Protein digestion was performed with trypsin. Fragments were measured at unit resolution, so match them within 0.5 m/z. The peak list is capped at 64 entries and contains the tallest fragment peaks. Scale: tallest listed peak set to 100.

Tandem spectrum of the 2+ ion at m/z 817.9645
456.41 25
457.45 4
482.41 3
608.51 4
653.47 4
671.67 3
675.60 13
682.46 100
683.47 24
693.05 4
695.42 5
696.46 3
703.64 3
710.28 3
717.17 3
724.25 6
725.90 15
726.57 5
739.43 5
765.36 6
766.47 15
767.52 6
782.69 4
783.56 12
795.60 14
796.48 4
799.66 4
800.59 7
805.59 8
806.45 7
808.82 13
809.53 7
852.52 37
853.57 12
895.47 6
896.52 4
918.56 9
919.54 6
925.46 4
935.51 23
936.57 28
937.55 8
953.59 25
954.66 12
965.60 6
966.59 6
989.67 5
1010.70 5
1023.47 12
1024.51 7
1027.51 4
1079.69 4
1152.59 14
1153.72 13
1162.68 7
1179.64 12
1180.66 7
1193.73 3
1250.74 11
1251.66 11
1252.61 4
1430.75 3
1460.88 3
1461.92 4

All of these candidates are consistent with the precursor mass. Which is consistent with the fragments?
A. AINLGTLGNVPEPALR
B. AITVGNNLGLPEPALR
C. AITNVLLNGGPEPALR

Which one? B, AITVGNNLGLPEPALR. Matched b and y ions per candidate: 9 for A, 15 for B and 12 for C.

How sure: very high
Identified fragments: 456.41 -> y4+, 457.45 -> y4+ isotope, 653.47 -> b7-NH3+, 675.60 -> y13++, 682.46 -> y6+, 683.47 -> y6+ isotope, 725.90 -> y14++, 766.47 -> b8-NH3+, 767.52 -> b8-NH3+ isotope, 782.69 -> y15++, 783.56 -> b8+, 795.60 -> y7+, 796.48 -> y7+ isotope, 808.82 -> p-H2O++, 852.52 -> y8+, 853.57 -> y8+ isotope, 935.51 -> b10-H2O+, 936.57 -> b10-NH3+, 937.55 -> b10-NH3+ isotope, 953.59 -> b10+, 954.66 -> b10+ isotope, 965.60 -> y9+, 1079.69 -> y10+, 1162.68 -> b12-NH3+, 1179.64 -> b12+, 1180.66 -> b12+ isotope, 1193.73 -> y11+, 1250.74 -> y12+, 1251.66 -> y12+ isotope, 1460.88 -> b15+, 1461.92 -> b15+ isotope